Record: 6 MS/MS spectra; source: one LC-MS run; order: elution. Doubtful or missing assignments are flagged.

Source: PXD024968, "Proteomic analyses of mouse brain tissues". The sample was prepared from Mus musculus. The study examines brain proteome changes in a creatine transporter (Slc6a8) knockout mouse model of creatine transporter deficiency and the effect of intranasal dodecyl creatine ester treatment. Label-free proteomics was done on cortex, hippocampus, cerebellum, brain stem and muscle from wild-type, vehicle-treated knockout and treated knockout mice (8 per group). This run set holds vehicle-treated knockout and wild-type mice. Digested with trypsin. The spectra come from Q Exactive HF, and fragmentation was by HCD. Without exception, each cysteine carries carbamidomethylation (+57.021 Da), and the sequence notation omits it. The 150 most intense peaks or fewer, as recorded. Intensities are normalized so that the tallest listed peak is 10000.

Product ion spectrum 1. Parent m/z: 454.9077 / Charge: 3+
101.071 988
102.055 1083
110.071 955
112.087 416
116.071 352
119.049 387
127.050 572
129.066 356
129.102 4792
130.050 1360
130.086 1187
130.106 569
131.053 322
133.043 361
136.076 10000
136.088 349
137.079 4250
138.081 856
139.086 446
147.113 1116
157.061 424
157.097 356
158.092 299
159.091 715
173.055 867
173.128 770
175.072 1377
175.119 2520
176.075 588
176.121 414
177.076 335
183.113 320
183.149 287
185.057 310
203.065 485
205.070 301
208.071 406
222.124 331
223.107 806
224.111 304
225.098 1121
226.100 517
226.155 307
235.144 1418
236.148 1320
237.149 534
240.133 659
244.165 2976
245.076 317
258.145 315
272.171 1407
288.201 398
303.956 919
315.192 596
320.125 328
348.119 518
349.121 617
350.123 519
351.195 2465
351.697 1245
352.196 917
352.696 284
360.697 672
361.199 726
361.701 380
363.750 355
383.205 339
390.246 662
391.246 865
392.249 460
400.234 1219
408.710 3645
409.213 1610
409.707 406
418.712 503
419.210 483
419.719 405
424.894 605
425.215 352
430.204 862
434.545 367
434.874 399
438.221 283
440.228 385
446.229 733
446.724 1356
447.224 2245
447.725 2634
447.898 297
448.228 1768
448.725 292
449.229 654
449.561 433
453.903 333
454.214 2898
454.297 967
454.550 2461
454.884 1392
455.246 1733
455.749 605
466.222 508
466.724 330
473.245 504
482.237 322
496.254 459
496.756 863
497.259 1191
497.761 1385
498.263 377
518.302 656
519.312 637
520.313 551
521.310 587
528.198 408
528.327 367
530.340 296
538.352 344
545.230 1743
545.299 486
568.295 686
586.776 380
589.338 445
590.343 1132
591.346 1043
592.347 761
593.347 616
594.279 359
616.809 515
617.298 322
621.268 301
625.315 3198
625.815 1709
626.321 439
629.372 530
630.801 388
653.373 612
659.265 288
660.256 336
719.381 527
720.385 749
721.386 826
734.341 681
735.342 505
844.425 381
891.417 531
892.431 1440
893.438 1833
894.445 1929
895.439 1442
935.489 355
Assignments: y1 +R = 175.119, y2 +P = 272.171, y3 +Q = 400.234, y4 +K = 528.327, y5 +T = 629.372, y5++ = 315.192, y9++ = 568.295, y10++ +N = 625.315, b6 = 734.341, y1-NH3 = 158.092, y3-NH3 = 383.205, y10-NH3++ = 616.809, b8-H2O++ = 473.245, immonium Q = 101.071, immonium R-NH3 = 112.087, y1 isotope = 176.121, y10++ isotope = 625.815, y10++ 2nd isotope = 626.321, b6 isotope = 735.342
Candidate: INQQLDTKQPR, carrying a sodium ion in place of a proton (+21.982 Da) at an undetermined site (prob. 40%)

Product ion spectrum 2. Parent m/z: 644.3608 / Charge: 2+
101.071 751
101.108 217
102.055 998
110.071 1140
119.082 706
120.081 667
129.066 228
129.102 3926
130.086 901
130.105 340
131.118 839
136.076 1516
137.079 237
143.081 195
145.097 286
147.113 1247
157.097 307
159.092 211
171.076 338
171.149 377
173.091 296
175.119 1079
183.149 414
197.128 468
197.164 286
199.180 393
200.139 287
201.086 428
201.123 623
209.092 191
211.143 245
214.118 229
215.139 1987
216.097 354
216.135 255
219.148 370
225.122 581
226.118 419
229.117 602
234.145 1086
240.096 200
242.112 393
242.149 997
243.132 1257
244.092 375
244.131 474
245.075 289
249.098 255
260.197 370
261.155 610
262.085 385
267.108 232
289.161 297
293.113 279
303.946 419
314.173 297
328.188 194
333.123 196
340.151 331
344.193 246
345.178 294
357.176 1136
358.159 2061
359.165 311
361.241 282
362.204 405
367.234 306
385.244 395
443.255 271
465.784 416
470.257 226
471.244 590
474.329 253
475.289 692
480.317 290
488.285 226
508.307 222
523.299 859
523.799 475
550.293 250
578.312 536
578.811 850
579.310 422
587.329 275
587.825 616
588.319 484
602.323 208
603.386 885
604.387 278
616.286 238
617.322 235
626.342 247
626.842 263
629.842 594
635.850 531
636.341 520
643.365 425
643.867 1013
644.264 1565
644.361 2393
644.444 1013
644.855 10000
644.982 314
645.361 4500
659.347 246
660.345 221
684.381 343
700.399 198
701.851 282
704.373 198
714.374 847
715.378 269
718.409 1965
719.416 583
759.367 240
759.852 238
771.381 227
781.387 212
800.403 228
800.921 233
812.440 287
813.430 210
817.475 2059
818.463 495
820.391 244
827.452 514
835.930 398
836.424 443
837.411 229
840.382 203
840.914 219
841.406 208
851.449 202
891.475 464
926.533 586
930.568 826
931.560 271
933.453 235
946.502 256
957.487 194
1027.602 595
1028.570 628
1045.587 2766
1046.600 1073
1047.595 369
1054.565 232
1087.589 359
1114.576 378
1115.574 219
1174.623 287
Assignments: y1 +K = 147.113, y2 +S = 234.145, y3 +Q = 362.204, y4 +L = 475.289, y5 +K = 603.386, y6 +D = 718.409, y7 +V = 817.475, y8 +L = 930.568, y8++ = 465.784, y9 +D = 1045.587, y9++ = 523.299, y10 +Q[+0.9840] = 1174.623, y10++ = 587.825, b2 +LQ[+0.9840] = 243.132, b3 +D = 358.159, b4 +L = 471.244, b7 +VDK = 813.430, b8 +L = 926.533, b9 +Q = 1054.565, y1-H2O = 129.102, y1-NH3 = 130.086, y2-H2O = 216.135, y3-H2O = 344.193, y3-NH3 = 345.178, y6-H2O = 700.399, y9-NH3 = 1028.570, y10-H2O++ = 578.811, b2-H2O = 225.122, b3-H2O = 340.151, a2 = 215.139, precursor-NH3++ = 635.850, precursor++ = 644.361, DL-CO internal = 201.123, QS internal = 216.097, DL internal = 229.117, LQ internal = 242.149, DK internal = 244.131, Q[+0.9840]D internal = 245.075, DLV internal = 328.188, immonium Q = 101.071, immonium K = 101.108, y1-H2O isotope = 130.105, b3 isotope = 359.165, y9++ isotope = 523.799, y10-H2O++ isotope = 579.310, y5 isotope = 604.387, y6 isotope = 719.416
Candidate: LQ[+0.9840]DLVDKLQSK (prob. 98%)
Modified residues: deamidation on Q2
Molecular formula: C56H98N14O20
Matched intensity: 41%
Bonds covered: 10 of 10

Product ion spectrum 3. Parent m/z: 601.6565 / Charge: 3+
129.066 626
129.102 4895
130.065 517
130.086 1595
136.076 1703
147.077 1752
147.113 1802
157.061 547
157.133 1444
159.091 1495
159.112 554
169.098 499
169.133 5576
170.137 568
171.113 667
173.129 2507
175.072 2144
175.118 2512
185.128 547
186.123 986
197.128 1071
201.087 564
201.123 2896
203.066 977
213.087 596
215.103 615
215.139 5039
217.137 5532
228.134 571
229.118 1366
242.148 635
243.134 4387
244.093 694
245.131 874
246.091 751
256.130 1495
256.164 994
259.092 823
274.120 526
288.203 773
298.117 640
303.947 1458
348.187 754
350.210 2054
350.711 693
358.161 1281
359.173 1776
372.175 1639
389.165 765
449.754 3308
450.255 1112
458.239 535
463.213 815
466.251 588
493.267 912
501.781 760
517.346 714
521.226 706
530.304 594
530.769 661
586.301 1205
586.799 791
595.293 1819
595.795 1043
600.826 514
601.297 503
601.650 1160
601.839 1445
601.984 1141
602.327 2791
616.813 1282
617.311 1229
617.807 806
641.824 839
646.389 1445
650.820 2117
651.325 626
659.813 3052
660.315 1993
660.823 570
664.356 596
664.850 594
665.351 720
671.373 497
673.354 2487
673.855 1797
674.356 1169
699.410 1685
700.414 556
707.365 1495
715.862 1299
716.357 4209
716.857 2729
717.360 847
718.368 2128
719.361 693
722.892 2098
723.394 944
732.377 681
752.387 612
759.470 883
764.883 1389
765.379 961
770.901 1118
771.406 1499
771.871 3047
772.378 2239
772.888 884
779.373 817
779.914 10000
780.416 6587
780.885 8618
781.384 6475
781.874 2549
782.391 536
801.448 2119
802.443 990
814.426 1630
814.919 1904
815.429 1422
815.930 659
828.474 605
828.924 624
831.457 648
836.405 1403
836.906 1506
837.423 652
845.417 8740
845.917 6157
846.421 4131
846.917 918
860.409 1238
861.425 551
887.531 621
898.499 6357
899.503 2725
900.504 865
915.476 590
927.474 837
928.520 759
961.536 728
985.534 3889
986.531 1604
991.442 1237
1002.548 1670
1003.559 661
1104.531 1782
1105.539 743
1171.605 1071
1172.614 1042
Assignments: y1 +K = 147.113, y6 = 699.410, y6++ = 350.210, y11++ = 616.813, y12++ +I = 673.354, y13++ +V = 722.892, y14++ +N = 779.914, b2 +IM = 245.131, b3 +N = 359.173, b4 +V = 458.239, b7 +IGE[+21.9819] = 779.373, b10 +PID = 1104.531, b15++ = 828.924, y1-H2O = 129.102, y1-NH3 = 130.086, y12-H2O++ = 664.356, y14-H2O++ = 770.901, y14-NH3++ = 771.406, a2 = 217.137, precursor+++ = 601.650, IDE internal = 358.161, y6++ isotope = 350.711, precursor+++ isotope = 601.984, y11++ isotope = 617.311, y11++ 2nd isotope = 617.807, y12++ isotope = 673.855, y12++ 2nd isotope = 674.356, y6 isotope = 700.414, y13++ isotope = 723.394, y14++ isotope = 780.416, b10 isotope = 1105.539
Candidate: IMNVIGEPIDERGPIK, carrying a sodium ion in place of a proton (+21.982 Da) at an undetermined site (prob. 90%)

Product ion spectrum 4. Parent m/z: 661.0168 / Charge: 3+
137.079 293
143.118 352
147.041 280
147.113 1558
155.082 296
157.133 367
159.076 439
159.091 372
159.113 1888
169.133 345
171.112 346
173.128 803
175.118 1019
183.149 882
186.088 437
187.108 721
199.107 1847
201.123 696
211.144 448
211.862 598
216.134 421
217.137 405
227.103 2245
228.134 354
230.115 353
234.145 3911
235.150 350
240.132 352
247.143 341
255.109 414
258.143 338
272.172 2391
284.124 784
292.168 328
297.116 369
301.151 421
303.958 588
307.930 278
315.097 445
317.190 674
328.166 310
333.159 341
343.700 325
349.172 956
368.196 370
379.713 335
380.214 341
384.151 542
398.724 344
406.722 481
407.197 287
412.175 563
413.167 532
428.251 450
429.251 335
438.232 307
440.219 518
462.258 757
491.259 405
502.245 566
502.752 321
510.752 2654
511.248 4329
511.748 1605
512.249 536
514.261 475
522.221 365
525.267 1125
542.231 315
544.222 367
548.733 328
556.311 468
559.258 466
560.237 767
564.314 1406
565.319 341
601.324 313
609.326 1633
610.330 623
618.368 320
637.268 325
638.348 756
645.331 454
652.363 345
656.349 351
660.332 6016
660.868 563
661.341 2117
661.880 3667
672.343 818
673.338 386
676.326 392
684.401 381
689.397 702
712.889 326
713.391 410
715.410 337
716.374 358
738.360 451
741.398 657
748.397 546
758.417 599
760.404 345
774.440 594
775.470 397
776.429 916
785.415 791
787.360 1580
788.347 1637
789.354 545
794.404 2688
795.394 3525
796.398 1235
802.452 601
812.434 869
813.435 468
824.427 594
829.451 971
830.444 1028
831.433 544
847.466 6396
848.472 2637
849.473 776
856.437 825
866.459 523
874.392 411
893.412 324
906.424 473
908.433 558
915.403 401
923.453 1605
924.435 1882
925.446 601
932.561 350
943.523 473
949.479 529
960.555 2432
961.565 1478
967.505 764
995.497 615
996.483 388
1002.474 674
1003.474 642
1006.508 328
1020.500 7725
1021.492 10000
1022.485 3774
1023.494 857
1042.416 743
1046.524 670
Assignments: y1 +K = 147.113, y2 +S = 234.145, y3 +D = 349.172, y4 +I = 462.258, y5 +F = 609.326, y6 +Q[+0.9840] = 738.360, y7 +G = 795.394, y8 +E = 924.435, y9 +P = 1021.492, y9++ = 511.248, b2 +YK = 292.168, b5 +VLN = 618.368, b6 +A = 689.397, b7 +S = 776.429, b8 +A = 847.466, b9 +I = 960.555, b14++ = 760.404, y2-H2O = 216.134, y8-H2O = 906.424, y9-H2O++ = 502.245, y13-H2O++ = 673.338, b5-NH3 = 601.324, b7-H2O = 758.417, b7-H2O++ = 379.713, b8-H2O = 829.451, b8-NH3 = 830.444, b9-NH3 = 943.523, a9 = 932.561, AS internal = 159.076, IP-CO internal = 183.149, NA internal = 186.088, PE-CO internal = 199.107, IP internal = 211.144, PE internal = 227.103, LN internal = 228.134, ASA internal = 230.115, PEG internal = 284.124, PEGQ[+0.9840] internal = 413.167, PEGQ[+0.9840]F internal = 560.237, y2 isotope = 235.150, y9++ isotope = 511.748, y9++ 2nd isotope = 512.249, y5 isotope = 610.330, y7 isotope = 796.398, b8 isotope = 848.472, b8 2nd isotope = 849.473, y8 isotope = 925.446, b9 isotope = 961.565
Candidate: YKVLNASAIPEGQ[+0.9840]FIDSK (prob. 65%) or YKVLNASAIPEGQFIDSK selected as M+1 (prob. 30%)
Deamidation and a 13C precursor both add about 1 Da.

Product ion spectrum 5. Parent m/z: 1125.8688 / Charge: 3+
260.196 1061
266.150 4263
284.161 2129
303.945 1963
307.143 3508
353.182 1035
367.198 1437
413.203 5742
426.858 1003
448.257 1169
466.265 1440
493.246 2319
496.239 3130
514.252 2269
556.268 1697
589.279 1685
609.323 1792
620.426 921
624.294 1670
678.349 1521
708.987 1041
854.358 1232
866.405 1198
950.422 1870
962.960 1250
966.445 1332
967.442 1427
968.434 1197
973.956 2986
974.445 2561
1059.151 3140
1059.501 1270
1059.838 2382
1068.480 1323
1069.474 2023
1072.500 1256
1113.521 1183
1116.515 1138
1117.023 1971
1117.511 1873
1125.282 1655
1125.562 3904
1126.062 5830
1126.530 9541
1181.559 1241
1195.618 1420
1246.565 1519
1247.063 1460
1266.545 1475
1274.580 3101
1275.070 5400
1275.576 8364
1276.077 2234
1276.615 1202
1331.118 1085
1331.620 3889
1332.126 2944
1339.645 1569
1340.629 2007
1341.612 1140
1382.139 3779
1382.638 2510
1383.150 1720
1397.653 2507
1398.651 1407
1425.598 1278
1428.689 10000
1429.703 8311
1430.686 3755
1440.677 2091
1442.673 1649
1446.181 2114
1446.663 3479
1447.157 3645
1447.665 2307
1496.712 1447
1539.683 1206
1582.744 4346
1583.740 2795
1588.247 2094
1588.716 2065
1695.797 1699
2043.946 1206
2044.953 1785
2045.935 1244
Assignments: none
Candidate: not identified

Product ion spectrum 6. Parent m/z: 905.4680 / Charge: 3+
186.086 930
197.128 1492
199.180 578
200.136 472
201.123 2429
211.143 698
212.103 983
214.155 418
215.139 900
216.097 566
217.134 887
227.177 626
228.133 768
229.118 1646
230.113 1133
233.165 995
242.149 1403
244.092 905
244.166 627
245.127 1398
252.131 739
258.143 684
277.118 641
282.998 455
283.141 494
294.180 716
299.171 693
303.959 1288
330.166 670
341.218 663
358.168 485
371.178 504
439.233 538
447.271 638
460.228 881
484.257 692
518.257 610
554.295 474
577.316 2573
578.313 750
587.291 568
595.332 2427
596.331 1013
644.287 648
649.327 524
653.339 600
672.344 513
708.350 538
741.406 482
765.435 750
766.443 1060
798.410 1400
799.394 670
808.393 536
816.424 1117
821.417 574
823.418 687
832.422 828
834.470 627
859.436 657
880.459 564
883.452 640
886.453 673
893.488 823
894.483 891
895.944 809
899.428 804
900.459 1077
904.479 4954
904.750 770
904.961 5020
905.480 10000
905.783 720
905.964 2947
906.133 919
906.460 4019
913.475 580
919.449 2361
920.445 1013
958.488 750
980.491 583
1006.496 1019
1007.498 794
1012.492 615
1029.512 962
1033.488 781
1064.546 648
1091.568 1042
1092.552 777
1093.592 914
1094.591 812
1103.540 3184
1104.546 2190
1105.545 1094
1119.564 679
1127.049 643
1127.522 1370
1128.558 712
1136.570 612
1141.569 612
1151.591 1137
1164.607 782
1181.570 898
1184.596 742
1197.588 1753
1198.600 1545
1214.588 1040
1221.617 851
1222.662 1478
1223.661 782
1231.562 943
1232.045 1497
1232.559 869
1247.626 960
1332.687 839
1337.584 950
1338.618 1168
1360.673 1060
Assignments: y10 = 1197.588, y19++ = 1092.552, b2 +VT = 201.123, b6 = 587.291, b8 +PH = 821.417, b9 +H = 958.488, b11 +VA = 1128.558, b15++ = 816.424, b20++ = 1119.564, y9-H2O = 1064.546, y10 isotope = 1198.600
Candidate: VTLSEGPHHVALFKDSSREFDLTK selected as M+1 (prob. 40%)